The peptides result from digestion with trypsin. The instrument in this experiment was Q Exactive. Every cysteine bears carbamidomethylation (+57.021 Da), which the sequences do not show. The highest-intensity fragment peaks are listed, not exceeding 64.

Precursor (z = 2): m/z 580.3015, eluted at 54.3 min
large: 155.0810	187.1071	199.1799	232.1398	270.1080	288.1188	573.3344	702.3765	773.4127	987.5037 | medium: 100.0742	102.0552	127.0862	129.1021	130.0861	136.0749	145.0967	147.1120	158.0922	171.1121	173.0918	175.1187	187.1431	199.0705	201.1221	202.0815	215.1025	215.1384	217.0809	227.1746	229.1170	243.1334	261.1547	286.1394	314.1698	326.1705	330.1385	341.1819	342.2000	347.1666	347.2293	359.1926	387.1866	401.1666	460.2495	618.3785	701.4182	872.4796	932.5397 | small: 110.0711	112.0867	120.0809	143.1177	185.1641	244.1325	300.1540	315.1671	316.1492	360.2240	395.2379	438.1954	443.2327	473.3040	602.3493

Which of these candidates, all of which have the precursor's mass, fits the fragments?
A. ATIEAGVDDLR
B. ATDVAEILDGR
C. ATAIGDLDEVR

B.

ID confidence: almost certain, 99%
Fragment matches: 102.0552 = immonium E, 112.0867 = immonium R-NH3, 143.1177 = internal VA-CO, 145.0967 = a2, 155.0810 = b2-H2O, 158.0922 = y1-NH3, 171.1121 = internal VA, 173.0918 = b2, 175.1187 = y1, 187.1071 = internal DV-CO, 199.0705 = internal TD-H2O, 199.1799 = internal IL-CO, 201.1221 = internal LD-CO, 215.1025 = internal DV, 217.0809 = internal TD, 227.1746 = internal IL, 229.1170 = internal LD, 232.1398 = y2, 270.1080 = b3-H2O, 286.1394 = internal DVA, 288.1188 = b3, 300.1540 = internal VAE, 314.1698 = internal AEI, 316.1492 = internal TDV, 330.1385 = y3-NH3, 342.2000 = internal ILD, 347.1666 = y3, 359.1926 = a4, 387.1866 = b4, 460.2495 = y4, 573.3344 = y5, 702.3765 = y6, 773.4127 = y7, 872.4796 = y8, 987.5037 = y9
Probably mixed in: IETIVEIVNK [z=2] - 147.1120 = y1, 243.1334 = b2, 261.1547 = y2, 360.2240 = y3, 473.3040 = y4, 602.3493 = y5, 701.4182 = y6